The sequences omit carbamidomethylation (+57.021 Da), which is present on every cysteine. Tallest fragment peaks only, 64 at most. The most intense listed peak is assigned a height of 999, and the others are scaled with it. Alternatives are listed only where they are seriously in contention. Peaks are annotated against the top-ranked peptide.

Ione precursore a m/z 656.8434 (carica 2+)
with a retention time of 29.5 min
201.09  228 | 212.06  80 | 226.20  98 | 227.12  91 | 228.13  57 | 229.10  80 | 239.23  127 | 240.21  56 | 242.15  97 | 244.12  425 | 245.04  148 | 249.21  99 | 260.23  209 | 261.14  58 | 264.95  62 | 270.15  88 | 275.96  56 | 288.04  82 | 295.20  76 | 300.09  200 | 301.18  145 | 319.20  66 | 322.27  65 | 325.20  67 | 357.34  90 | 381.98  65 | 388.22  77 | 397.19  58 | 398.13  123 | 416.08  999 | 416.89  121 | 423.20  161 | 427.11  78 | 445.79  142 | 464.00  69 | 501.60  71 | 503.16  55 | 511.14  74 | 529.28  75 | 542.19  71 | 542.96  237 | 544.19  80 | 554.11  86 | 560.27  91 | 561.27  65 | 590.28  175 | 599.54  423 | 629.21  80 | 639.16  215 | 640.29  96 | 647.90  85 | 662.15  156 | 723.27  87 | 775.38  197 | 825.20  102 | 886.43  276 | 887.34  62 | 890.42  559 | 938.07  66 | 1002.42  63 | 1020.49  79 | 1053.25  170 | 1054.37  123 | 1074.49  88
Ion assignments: y2 +IK at 260.23; y3 +Y at 423.20; y6 +NAD at 723.27; y7 +Y at 886.43; y8^2 +K[Butyryl] at 542.96; y9^2 +I at 599.54; b2 +DI at 229.10; b3 +K[Butyryl] at 427.11; b4 +Y at 590.28; b6 +NA at 775.38; b6^2 at 388.22; b7 +D at 890.42; b7^2 at 445.79; y2-H2O at 242.15; b2-NH3 at 212.06; a2 at 201.09; precursor-H2O^2 at 647.90; y7+i at 887.34
Proposed peptide: DIK[Butyryl]YNADYIK
Confidence: likely, 80%
Next best: other, unlikely, 20%
Measured neutral mass: 1311.672 Da

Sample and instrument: Species sampled: Bacillus subtilis subsp. subtilis NCIB 3610 = ATCC 6051 = DSM 10. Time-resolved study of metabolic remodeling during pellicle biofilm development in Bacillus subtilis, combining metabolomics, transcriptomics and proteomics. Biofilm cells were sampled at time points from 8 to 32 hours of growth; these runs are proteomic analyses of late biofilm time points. Conditions of this sample: strain: NCIB 3610; material: pellicle biofilm cells; time: 28 h. Cleavage enzyme: trypsin. Fragment ions were generated by HCD. Fragment tolerance: 0.5 m/z.